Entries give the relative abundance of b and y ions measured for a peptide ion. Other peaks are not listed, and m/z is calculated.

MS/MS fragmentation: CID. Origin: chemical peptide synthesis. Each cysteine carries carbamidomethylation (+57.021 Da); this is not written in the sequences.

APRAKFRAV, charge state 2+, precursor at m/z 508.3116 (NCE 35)
169.097 2 b2
189.123 2 y2
262.669 1 b5(2+)
325.198 12 b3
336.203 3 b6(2+)
345.224 4 y3
346.216 2 y6(2+)
396.235 4 b4
414.254 100 b7(2+)
424.267 36 y7(2+)
449.772 87 b8(2+)
472.793 9 y8(2+)
492.293 9 y4
524.330 6 b5
620.388 10 y5
671.399 6 b6
691.425 41 y6
827.500 1 b7
847.526 1 y7

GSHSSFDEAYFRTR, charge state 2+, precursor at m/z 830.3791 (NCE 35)
276.167 3 y2
282.120 6 b3
359.643 2 b7(2+)
369.152 6 b4
424.164 2 b8(2+)
432.268 2 y3
456.184 5 b5
471.743 5 y7(2+)
529.257 3 y8(2+)
541.215 2 b10(2+)
579.336 3 y4
602.791 5 y9(2+)
603.252 10 b6
646.307 5 y10(2+)
689.823 14 y11(2+)
692.799 7 b12(2+)
718.279 64 b7
742.399 10 y5
743.323 5 b13(2+)
758.352 12 y12(2+)
801.868 11 y13(2+)
813.437 68 y6
847.322 10 b8
918.359 6 b9
942.479 100 y7
1057.506 6 y8
1081.422 4 b10
1204.575 3 y9
1228.491 3 b11
1291.607 2 y10
1378.639 3 y11
1384.592 6 b12
1485.639 6 b13

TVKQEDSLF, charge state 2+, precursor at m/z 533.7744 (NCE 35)
166.086 46 y1
201.123 33 b2
229.142 4 b4(2+)
279.170 12 y2
329.218 4 b3
351.177 6 b6(2+)
366.202 6 y3
394.693 6 b7(2+)
433.716 25 y7(2+)
451.235 100 b8(2+)
457.277 8 b4
481.229 19 y4
483.251 6 y8(2+)
586.320 12 b5
610.272 4 y5
701.346 23 b6
738.330 6 y6
788.378 13 b7
866.425 27 y7
901.463 31 b8

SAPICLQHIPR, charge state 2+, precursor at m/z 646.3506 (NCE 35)
272.172 12 y2
385.256 5 y3
462.248 5 y7(2+)
522.315 6 y4
567.316 100 y9(2+)
602.835 2 y10(2+)
650.373 2 y5
763.457 4 y6
907.445 5 b8
923.488 9 y7
1020.530 13 b9
1036.572 2 y8
1133.625 2 y9

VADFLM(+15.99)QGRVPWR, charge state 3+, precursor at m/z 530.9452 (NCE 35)
171.113 3 b2
286.140 3 b3
385.725 1 y6(2+)
433.208 2 b4
449.754 2 y7(2+)
458.251 2 y3
517.758 2 b9(2+)
523.272 5 y8(2+)
546.292 1 b5
567.292 2 b10(2+)
579.814 16 y9(2+)
653.348 16 y10(2+)
710.861 100 y11(2+)
746.380 23 y12(2+)

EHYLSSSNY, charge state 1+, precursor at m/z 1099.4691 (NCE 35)
383.156 2 y3
430.172 91 b3
470.188 4 y4
543.256 60 b4
557.220 13 y5
630.288 52 b5
670.304 39 y6
717.320 37 b6
804.352 39 b7
833.368 76 y7
918.395 100 b8
970.427 21 y8

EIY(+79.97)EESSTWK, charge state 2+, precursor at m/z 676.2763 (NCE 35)
243.134 2 b2
304.656 3 y5(2+)
333.192 32 y2
369.177 2 y6(2+)
434.240 40 y3
486.164 5 b3
521.272 62 y4
555.213 37 y8(2+)
608.304 100 y5
611.755 18 y9(2+)
615.206 13 b4
737.346 52 y6
744.249 3 b5
831.281 4 b6
866.389 35 y7
918.313 4 b7
1019.361 1 b8
1109.419 28 y8
1205.440 14 b9
1222.503 5 y9

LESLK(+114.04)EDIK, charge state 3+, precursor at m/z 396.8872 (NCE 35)
147.113 8 y1
243.134 48 b2
260.197 81 y2
330.166 7 b3
343.198 11 b5(2+)
373.706 21 y5(2+)
375.224 8 y3
407.719 5 b6(2+)
430.248 5 y6(2+)
443.250 11 b4
465.232 52 b7(2+)
473.764 100 y7(2+)
504.266 25 y4
521.774 2 b8(2+)
538.285 40 y8(2+)
685.388 4 b5
746.404 8 y5
929.457 1 b7

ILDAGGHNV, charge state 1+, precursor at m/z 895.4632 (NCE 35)
369.188 16 y3
426.210 8 y4
483.231 16 y5
527.282 2 b6
554.268 52 y6
664.341 86 b7
669.295 38 y7
778.384 100 b8
782.379 6 y8

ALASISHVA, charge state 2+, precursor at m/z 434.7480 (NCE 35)
185.128 39 b2
189.123 3 y2
256.166 18 b3
326.182 9 y3
340.690 4 b7(2+)
343.198 19 b4
390.224 22 b8(2+)
399.229 3 y8(2+)
413.214 47 y4
456.282 17 b5
526.298 18 y5
543.314 4 b6
613.330 37 y6
680.373 13 b7
684.367 100 y7
779.441 9 b8

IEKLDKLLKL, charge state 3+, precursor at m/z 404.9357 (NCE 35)
132.102 2 y1
242.660 3 b4(2+)
243.134 13 b2
260.197 4 y2
300.174 2 b5(2+)
307.734 12 y5(2+)
364.221 9 b6(2+)
365.247 2 y6(2+)
373.281 9 y3
420.763 6 b7(2+)
421.789 4 y7(2+)
477.305 10 b8(2+)
486.365 72 y4
541.353 38 b9(2+)
550.358 100 y9(2+)
599.340 7 b5
614.460 7 y5
727.435 3 b6
729.487 2 y6
840.519 2 b7
842.571 2 y7
953.603 2 b8

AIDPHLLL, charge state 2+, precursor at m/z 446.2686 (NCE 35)
132.102 2 y1
185.128 30 b2
245.186 2 y2
300.155 13 b3
380.721 9 b7(2+)
397.208 1 b4
410.750 6 y7(2+)
495.329 6 y4
534.267 1 b5
592.382 32 y5
647.351 5 b6
707.409 100 y6
760.435 15 b7